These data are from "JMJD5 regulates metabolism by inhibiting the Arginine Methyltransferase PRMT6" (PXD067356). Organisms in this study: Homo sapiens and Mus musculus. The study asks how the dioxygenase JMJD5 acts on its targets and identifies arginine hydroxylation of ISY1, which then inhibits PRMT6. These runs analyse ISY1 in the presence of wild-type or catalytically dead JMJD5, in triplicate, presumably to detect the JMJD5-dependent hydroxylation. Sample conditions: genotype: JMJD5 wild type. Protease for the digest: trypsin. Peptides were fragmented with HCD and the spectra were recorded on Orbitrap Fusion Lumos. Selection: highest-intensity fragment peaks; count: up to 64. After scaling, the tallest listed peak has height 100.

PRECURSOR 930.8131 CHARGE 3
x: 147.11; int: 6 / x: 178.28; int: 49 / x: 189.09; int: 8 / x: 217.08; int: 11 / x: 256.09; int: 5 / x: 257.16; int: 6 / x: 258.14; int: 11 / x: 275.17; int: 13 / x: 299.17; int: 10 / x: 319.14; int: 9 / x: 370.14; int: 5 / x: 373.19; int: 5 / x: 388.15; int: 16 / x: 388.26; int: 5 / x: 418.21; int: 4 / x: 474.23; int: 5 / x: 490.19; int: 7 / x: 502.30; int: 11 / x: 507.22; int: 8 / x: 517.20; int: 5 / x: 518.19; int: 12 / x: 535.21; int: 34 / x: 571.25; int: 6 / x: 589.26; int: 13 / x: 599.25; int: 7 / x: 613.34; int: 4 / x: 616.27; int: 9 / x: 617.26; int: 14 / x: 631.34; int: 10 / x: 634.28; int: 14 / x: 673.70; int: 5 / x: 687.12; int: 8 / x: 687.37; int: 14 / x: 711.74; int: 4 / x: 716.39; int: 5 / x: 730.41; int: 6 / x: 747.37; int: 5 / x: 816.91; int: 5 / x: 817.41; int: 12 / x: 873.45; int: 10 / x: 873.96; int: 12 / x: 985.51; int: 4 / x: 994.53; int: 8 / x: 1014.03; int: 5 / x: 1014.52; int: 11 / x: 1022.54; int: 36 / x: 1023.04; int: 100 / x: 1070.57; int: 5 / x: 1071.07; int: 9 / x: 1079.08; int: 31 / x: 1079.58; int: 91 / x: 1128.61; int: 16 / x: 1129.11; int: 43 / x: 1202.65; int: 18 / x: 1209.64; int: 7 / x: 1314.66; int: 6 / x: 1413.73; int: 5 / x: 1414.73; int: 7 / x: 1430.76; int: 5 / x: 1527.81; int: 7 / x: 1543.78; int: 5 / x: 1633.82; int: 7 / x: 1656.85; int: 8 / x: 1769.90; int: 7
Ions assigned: 147.11 (y1); 189.09 (a2); 217.08 (b2); 256.09 (b3-H2O); 257.16 (y2-H2O); 258.14 (y2-NH3); 275.17 (y2); 299.17 (internal IGQ); 319.14 (internal GNF); 370.14 (b4-H2O); 388.15 (b4); 388.26 (y3); 418.21 (internal GNFV); 502.30 (y4); 507.22 (a5); 517.20 (b5-H2O); 518.19 (b5-NH3); 535.21 (b5); 616.27 (b6-H2O); 617.26 (b6-NH3); 631.34 (y5); 634.28 (b6); 730.41 (y6); 747.37 (b7); 816.91 (y14++); 873.45 (y15++); 873.96 (y15++ isotope); 985.51 (y17-NH3++); 1014.03 (y18-NH3++); 1022.54 (y18++); 1070.57 (y19-NH3++); 1071.07 (y19-NH3++ isotope); 1079.08 (y19++); 1128.61 (y20++); 1413.73 (y12-NH3); 1414.73 (y12-NH3 isotope); 1430.76 (y12)
First choice: DTGNFVIGQILSDQSRDTIVENIQK
Certainty: near certain
Calculated mass: 2789.4196 Da
Matched intensity: 46%
Bond coverage: 14 of 24
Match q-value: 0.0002
Observed mass: 2789.417 Da
Stretches of unproven order: D1-T2, G3-N4, G8-I10, S12-D13, Q14-I19